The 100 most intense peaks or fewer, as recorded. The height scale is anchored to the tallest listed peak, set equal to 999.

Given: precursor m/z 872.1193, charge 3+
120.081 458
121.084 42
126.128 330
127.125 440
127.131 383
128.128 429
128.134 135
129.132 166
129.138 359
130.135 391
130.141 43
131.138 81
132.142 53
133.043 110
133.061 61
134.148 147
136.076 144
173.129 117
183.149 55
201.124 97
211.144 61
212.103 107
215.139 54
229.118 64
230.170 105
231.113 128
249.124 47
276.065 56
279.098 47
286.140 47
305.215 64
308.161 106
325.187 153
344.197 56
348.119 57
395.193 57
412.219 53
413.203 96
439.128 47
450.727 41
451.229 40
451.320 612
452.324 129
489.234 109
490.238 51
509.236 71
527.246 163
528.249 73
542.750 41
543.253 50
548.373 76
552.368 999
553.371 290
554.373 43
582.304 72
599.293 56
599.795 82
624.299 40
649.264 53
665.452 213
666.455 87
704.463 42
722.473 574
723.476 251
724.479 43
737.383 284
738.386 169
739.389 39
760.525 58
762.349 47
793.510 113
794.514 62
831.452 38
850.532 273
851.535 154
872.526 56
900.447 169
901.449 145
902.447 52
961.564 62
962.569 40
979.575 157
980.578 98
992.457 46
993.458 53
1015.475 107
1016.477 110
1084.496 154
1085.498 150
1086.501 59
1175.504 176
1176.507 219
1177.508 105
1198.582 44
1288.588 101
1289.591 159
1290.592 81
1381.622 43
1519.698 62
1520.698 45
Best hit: NPLSDPLYDC[+57.0215]IFTVEGAGLTK[+304.2071]
ID confidence: 99%
Calculated monoisotopic mass: 2613.3321 Da
Precursor error: +1.5 ppm
Share of listed intensity explained: 89%
Cleavages seen: 17 of 20
Source protein: Protein-glutamine gamma-glutamyltransferase 2 (Tgm2, P21981)
Location: 610-630
Measured neutral mass: 2613.336 Da
Order not fixed by the main ion series: N1-P2, F12-V14
Identified fragments: 451.32 [y1] | 552.37 [y2] | 665.45 [y3] | 722.47 [y4] | 793.51 [y5] | 850.53 [y6] | 979.58 [y7] | 212.10 [b2] | 325.19 [b3] | 412.22 [b4] | 527.25 [b5] | 624.30 [b6] | 737.38 [b7] | 900.45 [b8] | 1015.48 [b9] | 1175.50 [b10] | 1288.59 [b11] | 704.46 [y4-H2O] | 961.56 [y7-H2O] | 308.16 [b3-NH3] | 395.19 [b4-NH3] | 509.24 [b5-H2O] | 173.13 [internal LS-CO] | 183.15 [internal PL-CO] | 201.12 [internal LS] | 211.14 [internal PL] | 215.14 [internal LT] | 229.12 [internal VE] | 231.11 [internal FT-H2O] | 249.12 [internal FT] | 276.07 [internal DC[+57.0215]] | 279.10 [internal YD] | 286.14 [internal VEG] | 413.20 [internal PLSD] | 439.13 [internal YDC[+57.0215]] | 489.23 [internal DPLY] | 649.26 [internal PLYDC[+57.0215]] | 762.35 [internal PLYDC[+57.0215]I] | 120.08 [F immonium] | 133.04 [C(cam) immonium] | 136.08 [Y immonium] | 305.22 [whole tag] | 126.13 [tag reporter] | 127.13 [tag reporter] | 127.13 [tag reporter] | 128.13 [tag reporter] | 128.13 [tag reporter] | 129.13 [tag reporter] | 129.14 [tag reporter] | 130.14 [tag reporter] | 130.14 [tag reporter] | 131.14 [tag reporter] | 132.14 [tag reporter] | 134.15 [tag reporter] | 121.08 [F immonium 13C] | 452.32 [y1 13C] | 490.24 [internal DPLY 13C] | 528.25 [b5 13C] | 553.37 [y2 13C] | 554.37 [y2 13C2] | 666.46 [y3 13C] | 723.48 [y4 13C] | 724.48 [y4 13C2] | 738.39 [b7 13C] | 739.39 [b7 13C2] | 794.51 [y5 13C] | 851.54 [y6 13C] | 901.45 [b8 13C] | 902.45 [b8 13C2] | 962.57 [y7-H2O 13C] | 980.58 [y7 13C] | 1016.48 [b9 13C] | 1176.51 [b10 13C] | 1177.51 [b10 13C2] | 1289.59 [b11 13C] | 1290.59 [b11 13C2]

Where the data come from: Species listed for the study: Acyrthosiphon pisum and Mus musculus. Sample conditions: material: tissue membrane protein fraction (pooled TMT mix of six tissues); tmt channels: kidney, heart, brain, liver, brown adipose tissue, white adipose tissue (2 replicates each), tissue mixture; extract: SDC-ACE enriched de-palmitoylated peptides; method: TMTpro labelling, high pH RP fractionation, Orbitrap Exploris 480, HCD; fraction: high pH fraction 04. Digested with trypsin. Fragmented by HCD.